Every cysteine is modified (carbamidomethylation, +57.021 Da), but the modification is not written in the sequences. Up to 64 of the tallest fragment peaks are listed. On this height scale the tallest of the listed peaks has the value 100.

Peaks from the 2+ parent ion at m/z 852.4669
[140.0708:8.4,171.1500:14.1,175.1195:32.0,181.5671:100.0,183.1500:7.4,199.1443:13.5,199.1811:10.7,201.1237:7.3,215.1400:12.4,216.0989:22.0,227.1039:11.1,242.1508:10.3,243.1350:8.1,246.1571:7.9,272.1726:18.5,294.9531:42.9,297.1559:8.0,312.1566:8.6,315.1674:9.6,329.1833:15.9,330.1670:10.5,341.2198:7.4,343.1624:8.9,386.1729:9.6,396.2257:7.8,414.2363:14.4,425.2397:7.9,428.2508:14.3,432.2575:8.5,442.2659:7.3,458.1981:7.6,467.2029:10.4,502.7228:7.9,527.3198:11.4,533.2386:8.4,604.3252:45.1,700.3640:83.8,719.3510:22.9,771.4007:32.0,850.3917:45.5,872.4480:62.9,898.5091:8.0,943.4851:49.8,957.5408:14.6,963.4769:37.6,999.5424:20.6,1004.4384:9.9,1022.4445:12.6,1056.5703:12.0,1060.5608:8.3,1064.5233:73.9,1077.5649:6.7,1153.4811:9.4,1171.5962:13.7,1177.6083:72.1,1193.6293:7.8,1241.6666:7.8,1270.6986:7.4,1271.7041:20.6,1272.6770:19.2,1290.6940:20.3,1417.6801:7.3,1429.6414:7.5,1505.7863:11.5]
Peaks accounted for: [(171.1500, "a2"), (175.1195, "y1"), (199.1443, "b2"), (246.1571, "y2"), (297.1559, "internal VSQ-H2O"), (315.1674, "internal VSQ"), (329.1833, "internal SQL"), (396.2257, "b4-H2O"), (414.2363, "b4"), (428.2508, "internal VSQL"), (442.2659, "internal SQLL"), (527.3198, "b5"), (604.3252, "y5"), (719.3510, "y6"), (850.3917, "y7"), (963.4769, "y8"), (1064.5233, "y9"), (1177.6083, "y10"), (1272.6770, "y11-H2O"), (1290.6940, "y11"), (1505.7863, "y13")]
Assignment: VVSQLLTLMDGMK(ac)AR, probability 99%
Chemical formula: C73H130N20O22S2
Calculated mass: 1702.9110 Da
Explained intensity: 40%
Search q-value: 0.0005
Precursor neutral mass: 1702.919 Da

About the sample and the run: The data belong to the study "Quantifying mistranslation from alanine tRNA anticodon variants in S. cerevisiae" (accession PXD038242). This one is from Saccharomyces cerevisiae. Experimental condition: material: cells; medium: medium lacking leucine and uracil. Cleavage enzyme: trypsin. Instrument: Orbitrap Eclipse (fragmentation by HCD).